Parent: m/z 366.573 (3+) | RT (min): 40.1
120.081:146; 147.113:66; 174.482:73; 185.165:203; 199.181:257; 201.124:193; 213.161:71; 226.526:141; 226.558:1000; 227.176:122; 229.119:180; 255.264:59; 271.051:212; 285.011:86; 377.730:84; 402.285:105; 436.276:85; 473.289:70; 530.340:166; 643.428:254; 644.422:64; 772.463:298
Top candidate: LLVELQVRK [99%]
Modified residues: none; Monoisotopic mass: 1096.6968 Da; Matched intensity: 36%; Bond coverage: 6 of 8; Stretches of unproven order: V7-R8
Annotated peaks: y6 at 772.463, a2 at 199.181, y5 at 643.428, y4 at 530.340, b2 at 227.176, y3 at 402.285, y7++ at 436.276, y6-H2O++ at 377.730, y1 at 147.113

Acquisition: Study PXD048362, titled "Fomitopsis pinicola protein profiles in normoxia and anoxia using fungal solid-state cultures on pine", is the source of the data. Sample origin: Fomitopsis pinicola. For digestion, trypsin was used. The measurements were made on Orbitrap Exploris 480.